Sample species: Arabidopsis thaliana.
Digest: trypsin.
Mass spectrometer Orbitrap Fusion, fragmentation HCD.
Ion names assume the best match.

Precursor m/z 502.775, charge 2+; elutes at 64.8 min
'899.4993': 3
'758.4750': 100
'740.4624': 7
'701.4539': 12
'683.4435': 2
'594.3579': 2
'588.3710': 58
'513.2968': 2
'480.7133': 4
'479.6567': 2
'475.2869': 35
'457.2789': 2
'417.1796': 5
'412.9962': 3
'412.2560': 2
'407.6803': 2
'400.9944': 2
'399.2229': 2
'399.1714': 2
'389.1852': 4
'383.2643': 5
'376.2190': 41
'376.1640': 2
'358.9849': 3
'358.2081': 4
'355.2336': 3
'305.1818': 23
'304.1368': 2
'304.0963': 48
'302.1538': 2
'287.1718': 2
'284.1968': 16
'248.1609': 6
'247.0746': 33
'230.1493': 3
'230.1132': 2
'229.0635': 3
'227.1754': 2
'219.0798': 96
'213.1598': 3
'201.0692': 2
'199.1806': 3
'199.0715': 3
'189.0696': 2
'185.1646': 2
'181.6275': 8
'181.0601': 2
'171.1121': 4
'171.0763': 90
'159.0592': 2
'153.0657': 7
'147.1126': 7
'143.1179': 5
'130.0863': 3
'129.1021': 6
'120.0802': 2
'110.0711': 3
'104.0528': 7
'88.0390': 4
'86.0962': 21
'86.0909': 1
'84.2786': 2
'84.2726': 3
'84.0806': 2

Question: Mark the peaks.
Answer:
147.11 y_1 +K
248.16 y_2 +T
305.18 y_3 +G
376.22 y_4 +A
475.29 y_5 +V
588.37 y_6 +L
701.45 y_7 +L
758.48 y_8 +G
247.07 b_2 +DM
304.10 b_3 +G
417.18 b_4 +L
129.10 y_1-H2O
130.09 y_1-NH3
230.15 y_2-H2O
287.17 y_3-H2O
358.21 y_4-H2O
457.28 y_5-H2O
683.44 y_7-H2O
740.46 y_8-H2O
229.06 b_2-H2O
399.17 b_4-H2O
88.04 a_1
219.08 a_2
389.19 a_4
143.12 internal GL-CO
171.11 internal GL
185.16 internal LV-CO
189.07 internal MG
199.18 internal LL-CO
213.16 internal LV
227.18 internal LL
230.11 internal AGT
284.20 internal GLL
302.15 internal MGL
383.26 internal GLLV
84.08 imm. K-NH3
86.10 imm. L/I
104.05 imm. M

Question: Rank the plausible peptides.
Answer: DMGLLVAGTK 0.99